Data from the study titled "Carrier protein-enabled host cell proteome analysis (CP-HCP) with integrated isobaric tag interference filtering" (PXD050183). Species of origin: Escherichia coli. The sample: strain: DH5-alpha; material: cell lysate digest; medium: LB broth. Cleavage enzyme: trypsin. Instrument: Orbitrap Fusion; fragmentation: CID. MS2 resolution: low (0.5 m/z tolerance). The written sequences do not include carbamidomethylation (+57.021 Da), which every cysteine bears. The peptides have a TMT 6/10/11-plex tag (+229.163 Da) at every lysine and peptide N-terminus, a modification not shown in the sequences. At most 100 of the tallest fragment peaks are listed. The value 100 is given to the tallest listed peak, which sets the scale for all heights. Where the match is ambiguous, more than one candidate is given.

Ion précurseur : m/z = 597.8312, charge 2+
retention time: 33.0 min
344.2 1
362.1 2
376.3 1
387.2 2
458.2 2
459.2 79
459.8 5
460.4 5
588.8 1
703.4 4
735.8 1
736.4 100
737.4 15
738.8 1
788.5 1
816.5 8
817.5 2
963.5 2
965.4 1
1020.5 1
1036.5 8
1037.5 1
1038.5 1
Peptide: GGDPFIFGR (secure, 99%)
Modifications: only the fixed ones
Formula: C53[13C]4H84N13[15N]O14
Calculated mass: 1193.6396 Da
Share of listed intensity explained: 87%
Taxon: Escherichia coli
Peak labels:
| m/z | ion |
|---|---|
| 736.4 | y6 |
| 459.2 | b3 |
| 737.4 | y6 iso1 |
| 816.5 | b6 |
| 703.4 | b5 |
| 362.1 | y3-NH3 |
| 963.5 | b7 |
| 817.5 | b6 iso1 |
| 1020.5 | b8 |
| 344.2 | b2 |